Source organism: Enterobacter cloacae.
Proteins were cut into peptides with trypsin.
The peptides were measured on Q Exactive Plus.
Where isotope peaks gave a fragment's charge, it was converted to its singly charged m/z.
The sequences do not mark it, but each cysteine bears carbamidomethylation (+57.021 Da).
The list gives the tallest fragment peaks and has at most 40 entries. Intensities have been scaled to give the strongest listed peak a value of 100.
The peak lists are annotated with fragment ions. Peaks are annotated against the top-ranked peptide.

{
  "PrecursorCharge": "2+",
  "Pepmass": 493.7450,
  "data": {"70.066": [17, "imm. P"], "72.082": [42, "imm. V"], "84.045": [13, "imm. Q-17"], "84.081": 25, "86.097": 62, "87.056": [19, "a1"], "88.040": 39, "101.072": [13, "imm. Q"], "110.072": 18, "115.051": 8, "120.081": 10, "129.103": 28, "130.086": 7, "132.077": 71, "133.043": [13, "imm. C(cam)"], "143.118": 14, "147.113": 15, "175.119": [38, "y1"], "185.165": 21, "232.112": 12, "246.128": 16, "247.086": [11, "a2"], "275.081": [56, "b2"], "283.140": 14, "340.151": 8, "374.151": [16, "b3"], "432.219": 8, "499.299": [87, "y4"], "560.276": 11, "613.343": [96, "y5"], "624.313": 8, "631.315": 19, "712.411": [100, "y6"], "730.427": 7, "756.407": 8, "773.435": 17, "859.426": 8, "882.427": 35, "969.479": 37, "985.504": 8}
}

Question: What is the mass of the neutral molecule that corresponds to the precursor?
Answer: 985.475 Da, from (m/z − 1.00728) × 2.

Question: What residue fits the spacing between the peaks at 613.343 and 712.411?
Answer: Gap of 99.068 observed, consistent with residue mass 99.068 for valine (V).

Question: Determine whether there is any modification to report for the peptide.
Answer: Nope.

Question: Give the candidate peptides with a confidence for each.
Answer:
1. NCVNPQVR (confidence 95%)

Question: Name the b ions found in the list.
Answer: b2 and b3.

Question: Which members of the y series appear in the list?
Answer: y1, y4, y5 and y6.

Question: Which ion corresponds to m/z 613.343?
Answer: Ion: y5. m/z: 613.343. Corresponds to the last 5 residues (NPQVR), charge 1+.

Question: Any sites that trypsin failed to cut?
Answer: None present.